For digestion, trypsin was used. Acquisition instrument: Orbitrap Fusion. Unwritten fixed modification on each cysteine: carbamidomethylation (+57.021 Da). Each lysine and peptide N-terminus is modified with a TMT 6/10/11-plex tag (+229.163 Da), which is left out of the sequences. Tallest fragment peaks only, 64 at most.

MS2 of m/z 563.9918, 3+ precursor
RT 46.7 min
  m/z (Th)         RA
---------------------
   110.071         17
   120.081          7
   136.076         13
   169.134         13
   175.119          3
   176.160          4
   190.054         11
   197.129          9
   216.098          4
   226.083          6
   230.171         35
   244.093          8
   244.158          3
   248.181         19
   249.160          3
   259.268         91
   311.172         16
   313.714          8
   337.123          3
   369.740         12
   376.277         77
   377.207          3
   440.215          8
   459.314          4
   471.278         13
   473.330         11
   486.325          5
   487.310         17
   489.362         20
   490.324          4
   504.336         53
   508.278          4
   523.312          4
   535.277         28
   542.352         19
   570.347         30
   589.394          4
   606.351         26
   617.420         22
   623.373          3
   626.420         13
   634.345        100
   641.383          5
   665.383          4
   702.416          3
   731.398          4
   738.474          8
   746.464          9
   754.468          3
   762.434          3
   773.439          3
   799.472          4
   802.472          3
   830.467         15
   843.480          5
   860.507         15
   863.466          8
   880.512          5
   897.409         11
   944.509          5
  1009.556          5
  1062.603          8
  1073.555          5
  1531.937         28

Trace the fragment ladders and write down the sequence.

Neutral precursor mass: 1688.954 Da, from m/z 563.9918 at charge 3+.

y series | from C-terminus | start H2O + H+ (19.018):
y1 376.277: +357.259 = K(+229.16)
y2 504.336: +128.059 = Q
y3 617.420: +113.084 = L/I
y4 746.464: +129.044 = E
y5 860.507: +114.043 = N
From the final y ion to the whole peptide (MH+): 829.45 = an open gap

b ions read from the N-terminal end; the starting point is a proton (1.007):
b1 377.207: +376.200 = M(+15.99) with the terminal +229.16
b3 535.277: +158.070 = maybe A + S, or G + T; order not shown
b4 634.345: +99.068 = V
b5 731.398: +97.053 = P
b6 830.467: +99.069 = V
b7 944.509: +114.042 = N
b8 1073.555: +129.046 = E
Interval from the last b ion to the full peptide (MH+ less H2O): 598.40 = an open gap

These steps get as far as M(ox)<gap 158.070>VPVNELQK, leaving the gaps open. I and L are not distinguished.

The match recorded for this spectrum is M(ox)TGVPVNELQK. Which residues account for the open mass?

The gap of 158.070 is TG, calculated 158.069.
Its calculated mass is 1688.954 Da, and the precursor gives 1688.954.

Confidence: 99%
Fragment ions:
* 376.277 = y1
* 504.336 = y2
* 617.420 = y3
* 746.464 = y4
* 860.507 = y5
* 377.207 = b1
* 535.277 = b3
* 634.345 = b4
* 731.398 = b5
* 830.467 = b6
* 944.509 = b7
* 1073.555 = b8
* 486.325 = y2-18
* 487.310 = y2-17
* 244.158 = y2-17^2+
* 843.480 = y5-17
* 471.278 = b3-64
* 570.347 = b4-64
* 880.512 = b7-64
* 1009.556 = b8-64
* 606.351 = a4
* 802.472 = a6
* 169.134 = internal VP-28
* 197.129 = internal VP
* 216.098 = internal NE-28
* 226.083 = internal NE-18
* 244.093 = internal NE
* 311.172 = internal PVN
* 440.215 = internal PVNE
* 230.171 = intact tag